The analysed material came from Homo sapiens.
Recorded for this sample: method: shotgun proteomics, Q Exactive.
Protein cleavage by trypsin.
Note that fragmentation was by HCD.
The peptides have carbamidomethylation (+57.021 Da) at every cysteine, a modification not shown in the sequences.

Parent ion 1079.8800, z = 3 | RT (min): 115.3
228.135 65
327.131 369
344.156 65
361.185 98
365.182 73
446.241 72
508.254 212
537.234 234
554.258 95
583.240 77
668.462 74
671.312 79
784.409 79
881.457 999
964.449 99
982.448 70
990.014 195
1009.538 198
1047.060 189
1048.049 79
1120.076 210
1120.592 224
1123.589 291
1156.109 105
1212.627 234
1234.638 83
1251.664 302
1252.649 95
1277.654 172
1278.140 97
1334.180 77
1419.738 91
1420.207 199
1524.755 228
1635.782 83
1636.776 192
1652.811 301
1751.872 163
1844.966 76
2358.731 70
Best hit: [+43.0058]-EVKGDLENAFLNLVQCIQNKPLYFADR
How sure: secure, 99%
Other candidates: none
Modifications: carbamylation on the N-terminus
Precursor mass error: -3.3 ppm
Bond coverage: 15 of 26
Protein: Annexin A2 (ANXA2, P07355)
Location: 247-273
Annotated peaks:
228.135 65 int LN
327.131 369 ?
344.156 65 y3-NH3
361.185 98 y3
365.182 73 ?
446.241 72 int NAFL
508.254 212 y4
537.234 234 ?
554.258 95 b5-H2O
583.240 77 ?
668.462 74 ?
671.312 79 y5
784.409 79 y6
881.457 999 y7
964.449 99 ?
982.448 70 b9-NH3
990.014 195 y16++
1009.538 198 y8
1047.060 189 ?
1048.049 79 ?
1120.076 210 y18++
1120.592 224 ?
1123.589 291 y9
1156.109 105 ?
1212.627 234 y20++
1234.638 83 y10-NH3
1251.664 302 y10
1252.649 95 ?
1277.654 172 ?
1278.140 97 ?
1334.180 77 ?
1419.738 91 y24++
1420.207 199 ?
1524.755 228 y12
1635.782 83 y13-NH3
1636.776 192 ?
1652.811 301 y13
1751.872 163 y14
1844.966 76 ?
2358.731 70 ?